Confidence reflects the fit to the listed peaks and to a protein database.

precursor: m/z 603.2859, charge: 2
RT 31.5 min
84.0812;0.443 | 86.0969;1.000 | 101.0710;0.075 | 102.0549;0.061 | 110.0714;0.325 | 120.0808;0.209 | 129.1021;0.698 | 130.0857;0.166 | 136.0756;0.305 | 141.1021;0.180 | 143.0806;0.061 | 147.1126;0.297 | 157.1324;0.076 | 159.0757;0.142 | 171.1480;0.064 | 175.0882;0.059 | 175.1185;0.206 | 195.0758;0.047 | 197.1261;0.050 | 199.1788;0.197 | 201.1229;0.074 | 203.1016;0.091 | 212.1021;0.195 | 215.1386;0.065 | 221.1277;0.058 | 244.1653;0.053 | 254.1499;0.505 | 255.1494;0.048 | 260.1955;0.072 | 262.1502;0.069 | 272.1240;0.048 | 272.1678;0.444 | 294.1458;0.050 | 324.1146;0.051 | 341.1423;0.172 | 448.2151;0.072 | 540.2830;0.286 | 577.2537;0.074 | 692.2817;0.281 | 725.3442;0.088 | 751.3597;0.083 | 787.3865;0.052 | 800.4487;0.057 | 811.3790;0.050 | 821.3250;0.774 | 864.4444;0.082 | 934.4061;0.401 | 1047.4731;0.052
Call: ASLIEDEGESR [firm]
Formula: C48H80N14O22
Explained intensity: 40%
Bonds covered: 8 of 10
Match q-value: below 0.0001
Measured neutral mass: 1204.557 Da
Residues whose order the peaks leave open: A1-S2, G8-E9
Annotation: immonium L/I 86.0969 | immonium E 102.0549 | b2 159.0757 | y1 175.1185 | a3 244.1653 | b3-H2O 254.1499 | y2 262.1502 | y4 448.2151 | y5 577.2537 | y6 692.2817 | y7 821.3250 | y8 934.4061

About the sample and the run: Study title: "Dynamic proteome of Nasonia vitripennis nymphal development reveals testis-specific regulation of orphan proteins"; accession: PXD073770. Sample: Nasonia vitripennis. Enzyme: trypsin. Source instrument: Q Exactive HF.